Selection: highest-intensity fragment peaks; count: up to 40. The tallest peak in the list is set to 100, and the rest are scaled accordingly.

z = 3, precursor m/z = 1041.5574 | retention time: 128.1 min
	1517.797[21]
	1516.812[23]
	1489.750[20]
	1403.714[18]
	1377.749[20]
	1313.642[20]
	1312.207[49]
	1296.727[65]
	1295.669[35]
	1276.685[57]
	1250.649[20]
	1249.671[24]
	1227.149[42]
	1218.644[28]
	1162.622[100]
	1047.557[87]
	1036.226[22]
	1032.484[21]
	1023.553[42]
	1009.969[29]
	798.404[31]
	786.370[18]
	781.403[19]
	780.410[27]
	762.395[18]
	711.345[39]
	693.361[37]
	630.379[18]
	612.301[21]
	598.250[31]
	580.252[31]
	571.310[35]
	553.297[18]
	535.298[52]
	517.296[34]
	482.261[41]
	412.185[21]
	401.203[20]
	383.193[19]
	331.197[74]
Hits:
* AIESVAVEPSHSPVITQTINGETVKPGPHK | 90%
PTMs: none
Molecular formula: C137H224N38O45
Theoretical neutral mass: 3121.6408 Da
Mass error: +3.1 ppm
Explained intensity: 40%
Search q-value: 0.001
Observed mass: 3121.650 Da
Stretches of unproven order: A1-S4, P9-V14, T16-Q17, T18-K25, P26-K30
Fragment assignments: y(22)++ at 1162.62, y(5) at 535.30, y(25)++ at 1312.21, y(23)++ at 1227.15, b(5)-H2O at 482.26, b(14)-H2O++ at 693.36, b(6) at 571.31, y(23)-NH3++ at 1218.64, b(15) at 1516.81, y(29)-NH3++ at 1517.80, y(13) at 1377.75, b(4) at 401.20, b(4)-H2O at 383.19, b(8)-H2O at 781.40, b(6)-H2O at 553.30, b(14) at 1403.71

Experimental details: The digestion used trypsin. The peptide ions were fragmented by HCD; the mass spectrometer was Q Exactive.